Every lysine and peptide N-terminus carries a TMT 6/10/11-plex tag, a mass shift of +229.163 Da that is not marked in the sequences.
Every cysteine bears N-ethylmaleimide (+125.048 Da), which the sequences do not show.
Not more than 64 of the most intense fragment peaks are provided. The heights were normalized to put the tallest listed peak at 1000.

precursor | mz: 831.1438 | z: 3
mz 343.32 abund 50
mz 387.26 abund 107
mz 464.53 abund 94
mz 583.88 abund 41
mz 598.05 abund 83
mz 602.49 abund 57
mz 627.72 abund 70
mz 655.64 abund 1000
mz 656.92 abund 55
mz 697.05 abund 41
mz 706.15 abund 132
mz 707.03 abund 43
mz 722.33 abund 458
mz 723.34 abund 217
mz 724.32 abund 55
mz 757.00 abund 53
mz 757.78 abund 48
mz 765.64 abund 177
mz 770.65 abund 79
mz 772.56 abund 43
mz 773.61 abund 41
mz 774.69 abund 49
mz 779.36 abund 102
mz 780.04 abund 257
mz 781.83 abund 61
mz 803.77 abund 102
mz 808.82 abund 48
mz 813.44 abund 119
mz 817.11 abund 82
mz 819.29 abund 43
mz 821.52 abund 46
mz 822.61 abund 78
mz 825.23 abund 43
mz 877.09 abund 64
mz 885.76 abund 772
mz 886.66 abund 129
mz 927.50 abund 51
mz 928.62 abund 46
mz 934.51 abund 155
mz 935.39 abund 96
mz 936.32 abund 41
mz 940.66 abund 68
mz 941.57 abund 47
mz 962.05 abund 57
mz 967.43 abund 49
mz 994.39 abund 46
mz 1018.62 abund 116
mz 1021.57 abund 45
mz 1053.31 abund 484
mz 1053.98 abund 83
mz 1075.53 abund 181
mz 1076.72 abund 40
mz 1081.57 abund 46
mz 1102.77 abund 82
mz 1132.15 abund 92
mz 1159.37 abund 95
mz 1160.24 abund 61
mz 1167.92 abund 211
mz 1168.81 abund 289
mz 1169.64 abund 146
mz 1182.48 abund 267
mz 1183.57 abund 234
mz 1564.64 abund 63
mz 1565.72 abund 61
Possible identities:
#1 LINKPGLDTFPDYGDVLR | 99%
Modified residues: only the fixed ones
Elemental formula: C109[13C]8H185N25[15N]2O32
Calculated mass: 2490.3888 Da
Matched intensity: 60%
Cleavages seen: 10 of 17
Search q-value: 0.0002
Protein match: Death domain-associated protein 6 (Daxx, O35613)
Identified fragments: 343.32 is b1 | 387.26 is y3 | 464.53 is b4(2+) | 598.05 is b7(2+) | 655.64 is b8(2+) | 706.15 is b9(2+) or y12(2+) | 722.33 is y6 | 723.34 is y6 M+1 | 779.36 is b10(2+) | 825.23 is prec-H2O(3+) | 885.76 is b12(2+) | 927.50 is b4 | 934.51 is y8 | 935.39 is y8 M+1 | 1018.62 is y16(2+) | 1053.31 is b15(2+) | 1075.53 is y17(2+) | 1102.77 is b16(2+) | 1159.37 is b17(2+) | 1182.48 is y10 | 1183.57 is y10 M+1 | 1564.64 is y14 | 1565.72 is y14 M+1

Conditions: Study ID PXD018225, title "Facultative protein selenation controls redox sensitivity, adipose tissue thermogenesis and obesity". Sample from Mus musculus. Protein digestion was performed with trypsin. These are CID spectra acquired on LTQ Orbitrap Velos. Fragments were measured at unit resolution, so match them within 0.5 m/z.